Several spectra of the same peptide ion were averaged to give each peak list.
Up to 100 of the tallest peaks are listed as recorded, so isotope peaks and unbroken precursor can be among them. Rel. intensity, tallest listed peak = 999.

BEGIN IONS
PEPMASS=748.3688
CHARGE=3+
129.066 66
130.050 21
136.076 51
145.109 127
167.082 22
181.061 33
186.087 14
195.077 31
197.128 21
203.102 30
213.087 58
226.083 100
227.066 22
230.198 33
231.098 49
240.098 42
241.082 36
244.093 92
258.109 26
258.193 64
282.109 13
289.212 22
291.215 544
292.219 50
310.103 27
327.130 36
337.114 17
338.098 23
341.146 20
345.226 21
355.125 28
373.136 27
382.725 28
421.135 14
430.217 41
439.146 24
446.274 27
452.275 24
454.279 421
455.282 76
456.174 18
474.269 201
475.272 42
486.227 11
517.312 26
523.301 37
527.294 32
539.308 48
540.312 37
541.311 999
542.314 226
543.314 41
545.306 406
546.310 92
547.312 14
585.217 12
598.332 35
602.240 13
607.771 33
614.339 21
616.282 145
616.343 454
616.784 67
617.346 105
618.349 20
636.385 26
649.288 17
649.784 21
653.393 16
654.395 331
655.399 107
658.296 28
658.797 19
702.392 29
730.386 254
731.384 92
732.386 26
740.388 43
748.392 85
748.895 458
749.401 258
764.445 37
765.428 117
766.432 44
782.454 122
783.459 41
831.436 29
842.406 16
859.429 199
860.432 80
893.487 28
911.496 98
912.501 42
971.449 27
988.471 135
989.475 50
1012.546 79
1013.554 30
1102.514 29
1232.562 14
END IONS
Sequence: (+144.10)-ISEAANEENETEQISYK(+144.10), almost certain
Modified residues: an iTRAQ 4-plex tag on the N-terminus and an iTRAQ 4-plex tag on K17
Elemental formula: C89[13C]6H151N23[15N]2O37
Calculated monoisotopic mass: 2242.0845 Da
Matched intensity: 78%
Peak assignments: [(291.215, "y1"), (454.279, "y2"), (541.311, "y3"), (654.395, "y4"), (782.454, "y5"), (911.496, "y6"), (1012.546, "y7"), (258.193, "b1"), (345.226, "b2"), (474.269, "b3"), (545.306, "b4"), (616.343, "b5"), (730.386, "b6"), (859.429, "b7"), (988.471, "b8"), (1102.514, "b9"), (523.301, "y3-H2O"), (636.385, "y4-H2O"), (764.445, "y5-H2O"), (765.428, "y5-NH3"), (382.725, "y5-H2O++"), (893.487, "y6-H2O"), (527.294, "b4-H2O"), (598.332, "b5-H2O"), (842.406, "b7-NH3"), (971.449, "b8-NH3"), (230.198, "a1"), (446.274, "a3"), (517.312, "a4"), (702.392, "a6"), (831.436, "a7"), (186.087, "internal-AN"), (203.102, "internal-ET-CO"), (213.087, "internal-ET-H2O"), (226.083, "internal-NE-H2O"), (231.098, "internal-ET"), (240.098, "internal-EQ-H2O"), (244.093, "internal-NE"), (258.109, "internal-EQ"), (355.125, "internal-NEE-H2O"), (373.136, "internal-NEE"), (136.076, "imm Y"), (145.109, "intact tag"), (292.219, "y1 13C"), (455.282, "y2 13C"), (475.272, "b3 13C"), (542.314, "y3 13C"), (543.314, "y3 13C2"), (546.310, "b4 13C"), (547.312, "b4 13C2"), (617.346, "b5 13C"), (618.349, "b5 13C2"), (655.399, "y4 13C"), (731.384, "b6 13C"), (732.386, "b6 13C2"), (766.432, "y5-NH3 13C"), (783.459, "y5 13C"), (860.432, "b7 13C"), (912.501, "y6 13C"), (989.475, "b8 13C"), (1013.554, "y7 13C")]

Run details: Organism: Plasmodium falciparum. Fragmented using HCD.